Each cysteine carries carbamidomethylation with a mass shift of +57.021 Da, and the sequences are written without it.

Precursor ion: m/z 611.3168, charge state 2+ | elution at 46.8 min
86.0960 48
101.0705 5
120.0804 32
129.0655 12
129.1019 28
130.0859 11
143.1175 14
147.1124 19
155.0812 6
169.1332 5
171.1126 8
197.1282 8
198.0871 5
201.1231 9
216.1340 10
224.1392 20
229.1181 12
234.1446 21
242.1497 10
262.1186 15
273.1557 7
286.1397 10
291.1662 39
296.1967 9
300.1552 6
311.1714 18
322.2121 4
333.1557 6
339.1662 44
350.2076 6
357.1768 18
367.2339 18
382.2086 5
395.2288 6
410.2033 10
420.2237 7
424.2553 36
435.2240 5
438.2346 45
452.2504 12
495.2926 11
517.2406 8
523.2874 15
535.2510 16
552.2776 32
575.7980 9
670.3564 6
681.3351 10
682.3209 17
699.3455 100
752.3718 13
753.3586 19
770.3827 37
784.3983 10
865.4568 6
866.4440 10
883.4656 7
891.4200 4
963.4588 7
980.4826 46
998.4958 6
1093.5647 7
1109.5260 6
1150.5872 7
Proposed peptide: AGLD[-18.0106]LAFNFGSK 0.90
PTMs: dehydration on D4; Precursor error: +0.1 ppm; Observed mass: 1220.619 Da; Order not shown by the fragments: none
Fragment assignments:
699.3455	y6
86.0960	imm L/I
980.4826	y9
438.2346	y4
339.1662	b4
291.1662	y3
770.3827	y7
424.2553	a5
120.0804	imm F
552.2776	y5
129.1019	y1-H2O
234.1446	y2
224.1392	b3-H2O
753.3586	y7-NH3
147.1124	y1
311.1714	a4
682.3209	y6-NH3
535.2510	y5-NH3
262.1186	int(FN)
523.2874	b6
143.1175	int(GL-CO)
752.3718	y7-H2O
452.2504	b5
129.0655	b2
495.2926	a6
130.0859	y1-NH3
784.3983	b8
681.3351	y6-H2O
216.1340	y2-H2O
866.4440	y8-NH3
242.1497	b3
575.7980	y11++
171.1126	int(GL)
1093.5647	y10
273.1557	y3-H2O
883.4656	y8
1150.5872	y11
420.2237	y4-H2O
963.4588	y9-NH3
670.3564	b7
333.1557	int(AFN)
865.4568	y8-H2O
395.2288	int(LD[-18.0106]LA)
101.0705	a2

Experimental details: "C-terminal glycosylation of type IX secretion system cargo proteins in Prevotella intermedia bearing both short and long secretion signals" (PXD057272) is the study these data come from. Sample origin: Prevotella intermedia ATCC 25611 = DSM 20706. The study characterises C-terminal glycosylation and signal cleavage of type IX secretion system cargo proteins in Prevotella intermedia, which carry short or long C-terminal signal domains. Membrane and outer membrane vesicle fractions were partially deglycosylated, separated by SDS-PAGE into gel segments and analysed by LC-MS/MS; culture fluid proteins below 10 kDa were analysed to locate cleavage sites. Experimental condition: strain: ATCC 25611; medium: brain-heart infusion and tryptic soy broth with hemin, vitamin K and cysteine; time: 24 h growth. The protease here was trypsin. Data acquired on Orbitrap Fusion Lumos.